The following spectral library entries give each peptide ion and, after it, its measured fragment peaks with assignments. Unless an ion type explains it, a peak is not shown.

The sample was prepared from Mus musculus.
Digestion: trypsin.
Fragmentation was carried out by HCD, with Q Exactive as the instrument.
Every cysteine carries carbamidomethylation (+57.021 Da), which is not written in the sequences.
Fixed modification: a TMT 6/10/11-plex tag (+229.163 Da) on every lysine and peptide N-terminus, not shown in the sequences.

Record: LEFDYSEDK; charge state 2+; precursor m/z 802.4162
[102.055,1] "immonium E"
[120.081,2] "immonium F"
[136.076,5] "immonium Y"
[230.170,100] "whole tag"
[315.260,20] "a1"
[343.254,24] "b1"
[376.276,52] "y1"
[444.303,6] "a2"
[472.297,22] "b2"
[491.302,10] "y2"
[591.373,1] "a3"
[619.365,6] "b3"
[620.349,1] "y3"
[707.379,7] "y4"
[734.392,31] "b4"
[793.418,2] "precursor-H2O++"
[793.920,2] "precursor-H2O++ M+1"
[794.415,2] "precursor-H2O++ M+2"
[870.440,15] "y5"
[897.458,4] "b5"
[985.480,5] "y6"
[1132.545,2] "y7"
[1228.554,4] "b8"
[1229.558,5] "b8 M+1"
[1261.576,2] "y8"
Match probability: 99%